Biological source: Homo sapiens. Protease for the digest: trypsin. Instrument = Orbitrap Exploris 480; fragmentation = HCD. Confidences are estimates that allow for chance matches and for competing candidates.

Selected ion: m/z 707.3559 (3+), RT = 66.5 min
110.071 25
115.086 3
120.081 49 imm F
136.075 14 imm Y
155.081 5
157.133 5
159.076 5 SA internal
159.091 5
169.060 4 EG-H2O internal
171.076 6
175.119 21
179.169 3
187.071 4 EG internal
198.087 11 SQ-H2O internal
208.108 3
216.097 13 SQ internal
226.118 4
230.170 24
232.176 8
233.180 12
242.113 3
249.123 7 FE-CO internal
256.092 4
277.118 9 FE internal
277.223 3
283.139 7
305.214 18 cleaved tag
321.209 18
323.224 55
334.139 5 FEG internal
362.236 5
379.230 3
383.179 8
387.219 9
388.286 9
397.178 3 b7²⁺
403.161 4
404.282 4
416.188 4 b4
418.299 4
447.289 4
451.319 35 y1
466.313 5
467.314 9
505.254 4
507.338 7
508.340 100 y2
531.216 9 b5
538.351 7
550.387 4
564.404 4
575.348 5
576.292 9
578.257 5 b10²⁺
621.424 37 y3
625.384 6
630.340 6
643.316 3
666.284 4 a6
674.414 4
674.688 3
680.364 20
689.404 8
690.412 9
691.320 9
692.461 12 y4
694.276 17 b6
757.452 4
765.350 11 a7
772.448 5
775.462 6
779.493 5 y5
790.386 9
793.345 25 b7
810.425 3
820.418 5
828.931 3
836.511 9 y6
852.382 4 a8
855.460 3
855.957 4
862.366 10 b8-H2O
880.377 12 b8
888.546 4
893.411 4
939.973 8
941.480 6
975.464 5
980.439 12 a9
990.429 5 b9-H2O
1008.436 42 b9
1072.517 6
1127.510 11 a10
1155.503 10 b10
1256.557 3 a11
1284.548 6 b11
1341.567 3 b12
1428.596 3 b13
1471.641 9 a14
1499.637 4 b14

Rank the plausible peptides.
DSGRDYVSQFEGSALGK[TMTpro]
Certainty: very strong

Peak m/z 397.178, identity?
It is b7²⁺ at m/z 397.178: the first 7 residues (DSGRDYV), charge 2+.

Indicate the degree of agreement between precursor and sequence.
The m/z should be 707.3575 in theory, so the error is -2.3 ppm.

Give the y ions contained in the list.
y1, y2, y3, y4, y5 and y6.